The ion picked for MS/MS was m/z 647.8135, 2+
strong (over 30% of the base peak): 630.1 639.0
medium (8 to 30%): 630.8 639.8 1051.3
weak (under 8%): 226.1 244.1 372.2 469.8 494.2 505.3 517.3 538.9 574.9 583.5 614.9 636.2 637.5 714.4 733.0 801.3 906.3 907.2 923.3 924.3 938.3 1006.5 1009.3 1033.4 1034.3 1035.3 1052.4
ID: QC[Carbamidomethyl]YERGEKPK - very high, 99%
Modified residues: carbamidomethylation on C2; Formula: C54H87N17O18S; Error: -0.9 ppm; Bonds covered: 4 of 9; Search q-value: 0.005; Protein match: Cytoplasmic dynein 1 heavy chain 1 (DYNC1H1, Q14204); Residues: 219-228; Observed mass: 1293.612 Da; Order not shown by the fragments: Q1-C2, Y3-E4, R5-E7, P9-K10
Assignments: 244.1 -> y2 +PK, 372.2 -> y3 +K, 714.4 -> y6 +RGE, 1006.5 -> y8 +YE, 923.3 -> b7, 1051.3 -> b8 +K, 226.1 -> y2-H2O, 906.3 -> b7-NH3, 1033.4 -> b8-H2O, 1034.3 -> b8-NH3, 639.0 -> prec-H2O^2, 639.8 -> prec-NH3^2, 907.2 -> b7-NH3+i, 924.3 -> b7+i, 1035.3 -> b8-NH3+i, 1052.4 -> b8+i

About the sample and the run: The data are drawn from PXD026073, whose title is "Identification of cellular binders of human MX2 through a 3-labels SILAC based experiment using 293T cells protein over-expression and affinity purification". Organism of origin: Homo sapiens. Sample details: strain: 293T; material: cell lysate; extract: streptavidin affinity purification. For digestion, trypsin was used. Instrument of acquisition: LTQ Orbitrap Velos. Fragment tolerance: 0.5 m/z.